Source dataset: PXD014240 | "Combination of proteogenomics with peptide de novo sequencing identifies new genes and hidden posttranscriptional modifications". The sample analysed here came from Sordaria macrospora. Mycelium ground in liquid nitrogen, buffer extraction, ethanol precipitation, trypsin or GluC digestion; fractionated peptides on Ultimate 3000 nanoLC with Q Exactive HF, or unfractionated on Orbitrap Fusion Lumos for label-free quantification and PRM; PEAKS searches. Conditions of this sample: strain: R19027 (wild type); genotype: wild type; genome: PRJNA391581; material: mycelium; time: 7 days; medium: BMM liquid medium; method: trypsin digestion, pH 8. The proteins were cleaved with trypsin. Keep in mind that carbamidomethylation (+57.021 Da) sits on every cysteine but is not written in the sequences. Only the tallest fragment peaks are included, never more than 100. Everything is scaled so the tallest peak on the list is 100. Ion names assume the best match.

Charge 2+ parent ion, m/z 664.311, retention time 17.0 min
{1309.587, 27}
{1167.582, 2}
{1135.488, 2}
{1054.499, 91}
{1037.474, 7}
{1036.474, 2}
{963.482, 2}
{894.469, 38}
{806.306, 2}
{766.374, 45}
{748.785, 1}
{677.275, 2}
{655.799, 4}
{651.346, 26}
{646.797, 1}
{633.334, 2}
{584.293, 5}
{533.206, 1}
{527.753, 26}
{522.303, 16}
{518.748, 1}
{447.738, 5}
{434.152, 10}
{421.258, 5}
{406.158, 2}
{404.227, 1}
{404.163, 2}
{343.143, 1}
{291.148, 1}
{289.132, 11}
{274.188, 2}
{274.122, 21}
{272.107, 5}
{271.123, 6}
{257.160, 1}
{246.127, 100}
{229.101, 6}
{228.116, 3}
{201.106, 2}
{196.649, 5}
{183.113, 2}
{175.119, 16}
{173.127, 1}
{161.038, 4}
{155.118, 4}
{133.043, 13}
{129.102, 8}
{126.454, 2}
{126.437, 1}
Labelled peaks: 133.043 a1 | 175.119 y1 | 246.127 a2 | 257.160 y2-NH3 | 274.122 b2 | 274.188 y2 | 289.132 CK internal | 404.227 y3-NH3 | 406.158 a3 | 421.258 y3 | 434.152 b3 | 447.738 y7^2 | 518.748 y8-H2O^2 | 522.303 y4 | 527.753 y8^2 | 533.206 CKDE internal | 584.293 y9^2 | 633.334 y5-H2O | 651.346 y5 | 655.799 p-NH3^2 | 677.275 b5 | 766.374 y6 | 894.469 y7 | 1037.474 y8-NH3 | 1054.499 y8 | 1135.488 b9-H2O | 1167.582 y9
Putative peptide: CICKDETFVR
Confidence: 99%
Modifications: only the fixed ones; Molecular formula: C55H90N16O18S2; Calculated mass: 1326.6060 Da; Intensity explained: 84%; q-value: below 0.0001; Protein match: CFEM domain-containing protein (SMACR_08574, A0A8S8ZQJ8); Measured neutral mass: 1326.607 Da; Residues the ladder does not order: none